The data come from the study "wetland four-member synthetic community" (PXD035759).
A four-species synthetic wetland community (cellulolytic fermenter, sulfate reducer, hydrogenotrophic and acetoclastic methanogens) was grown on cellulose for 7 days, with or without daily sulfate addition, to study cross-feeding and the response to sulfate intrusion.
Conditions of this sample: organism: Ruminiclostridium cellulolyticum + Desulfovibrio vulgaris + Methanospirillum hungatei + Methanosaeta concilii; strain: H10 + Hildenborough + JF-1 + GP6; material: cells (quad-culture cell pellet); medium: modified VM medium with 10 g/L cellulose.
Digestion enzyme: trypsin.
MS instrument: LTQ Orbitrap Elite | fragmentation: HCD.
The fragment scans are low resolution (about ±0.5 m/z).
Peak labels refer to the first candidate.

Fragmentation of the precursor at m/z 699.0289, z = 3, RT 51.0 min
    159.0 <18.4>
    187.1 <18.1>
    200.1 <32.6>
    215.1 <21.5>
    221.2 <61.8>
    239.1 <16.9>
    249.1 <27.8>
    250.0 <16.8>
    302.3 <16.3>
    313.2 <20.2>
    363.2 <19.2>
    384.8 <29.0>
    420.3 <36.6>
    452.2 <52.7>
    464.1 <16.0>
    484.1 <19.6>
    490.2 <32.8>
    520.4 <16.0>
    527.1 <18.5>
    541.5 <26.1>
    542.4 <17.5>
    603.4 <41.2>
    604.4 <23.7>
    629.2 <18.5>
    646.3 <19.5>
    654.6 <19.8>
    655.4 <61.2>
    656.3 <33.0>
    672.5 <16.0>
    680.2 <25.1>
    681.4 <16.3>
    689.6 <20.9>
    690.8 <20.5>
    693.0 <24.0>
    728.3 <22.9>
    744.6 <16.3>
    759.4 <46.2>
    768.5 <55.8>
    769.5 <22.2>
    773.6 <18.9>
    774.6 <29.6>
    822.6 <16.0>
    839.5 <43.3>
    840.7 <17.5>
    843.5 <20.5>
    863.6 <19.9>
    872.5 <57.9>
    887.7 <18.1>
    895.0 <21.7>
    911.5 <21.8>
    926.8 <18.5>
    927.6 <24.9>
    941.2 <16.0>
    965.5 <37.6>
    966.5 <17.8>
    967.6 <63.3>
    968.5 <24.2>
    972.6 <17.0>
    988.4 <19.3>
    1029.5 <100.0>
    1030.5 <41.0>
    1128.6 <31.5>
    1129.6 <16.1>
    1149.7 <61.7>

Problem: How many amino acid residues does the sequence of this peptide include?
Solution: Its length is 19 residues.

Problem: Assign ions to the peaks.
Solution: 452.2 [y4], 728.3 [y6], 843.5 [y7], 972.6 [y8], 1029.5 [y9], 1128.6 [y10], 655.4 [b6], 768.5 [b7], 384.8 [b7++], 839.5 [b8], 420.3 [b8++], 967.6 [b9], 200.1 [y2-H2O], 822.6 [b15++ or b8-NH3], 656.3 [b6 M+1], 769.5 [b7 M+1], 840.7 [b8 M+1], 968.5 [b9 M+1], 1030.5 [y9 M+1], 1129.6 [y10 M+1]

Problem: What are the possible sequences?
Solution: KQVDAILAQVGEDYISM[Oxidation]AK - near certain, 99%

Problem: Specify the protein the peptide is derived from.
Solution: DivIVA family protein (Ccel_3443, B8I1U6, Ruminiclostridium cellulolyticum), residues 24 to 42.

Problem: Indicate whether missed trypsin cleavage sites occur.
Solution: The count is 1, after K1.

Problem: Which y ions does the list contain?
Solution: y4, y6, y7, y8, y9 and y10.

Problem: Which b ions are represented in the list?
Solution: b6, b7, b8 and b9.